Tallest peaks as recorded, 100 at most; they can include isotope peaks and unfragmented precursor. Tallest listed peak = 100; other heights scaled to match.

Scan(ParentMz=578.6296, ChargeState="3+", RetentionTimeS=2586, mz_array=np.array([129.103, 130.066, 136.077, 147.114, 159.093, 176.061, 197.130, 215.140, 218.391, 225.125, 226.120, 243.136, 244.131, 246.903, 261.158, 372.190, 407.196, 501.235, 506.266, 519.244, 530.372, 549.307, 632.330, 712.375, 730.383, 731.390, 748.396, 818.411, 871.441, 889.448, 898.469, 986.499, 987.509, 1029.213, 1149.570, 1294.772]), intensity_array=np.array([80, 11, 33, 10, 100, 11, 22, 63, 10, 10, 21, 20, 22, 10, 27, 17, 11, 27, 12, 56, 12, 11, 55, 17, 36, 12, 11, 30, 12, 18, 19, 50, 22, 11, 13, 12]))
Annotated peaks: 129.103 = y1-H2O+ | 136.077 = immonium Y | 147.114 = y1+ | 159.093 = immonium W | 215.140 = a2+ | 225.125 = b2-H2O+ | 243.136 = b2+ | 244.131 = y2-NH3+ | 261.158 = y2+ | 372.190 = y3-H2O+ | 407.196 = int(DKY) | 501.235 = y4-H2O+ | 506.266 = int(VDKY) | 519.244 = y4+ | 632.330 = y5+ | 730.383 = b6-H2O+ | 731.390 = b6-H2O+ 13C | 748.396 = b6+ | 818.411 = y6+ | 871.441 = y7-H2O+ | 889.448 = y7+ | 898.469 = b8-H2O+ | 986.499 = y8+ | 987.509 = y8+ 13C | 1149.570 = y9+
Possible peptides:
#1 ELVDKYPAWIEENK - 0.99
Mods: none; Monoisotopic mass: 1732.8672 Da; Mass error: -0.1 ppm; Explained intensity: 84%; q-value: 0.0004; Protein: Peroxin-19 (LOC113502380, A0A7E5WH76); Position in protein: 195-208; Species: Trichoplusia ni; Precursor neutral mass: 1732.867 Da

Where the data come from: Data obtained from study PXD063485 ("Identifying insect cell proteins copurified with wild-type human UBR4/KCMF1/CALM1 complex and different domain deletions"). In terms of species, the sample is from Trichoplusia ni. Sample details: strain: High Five cells; material: purified recombinant human UBR4/KCMF1/CALM1 complex with copurified insect proteins; extract: HisTrap affinity and size-exclusion purification. The peptides come from proteins digested with trypsin. Instrument used: Orbitrap Exploris 480. Fragmentation used: HCD.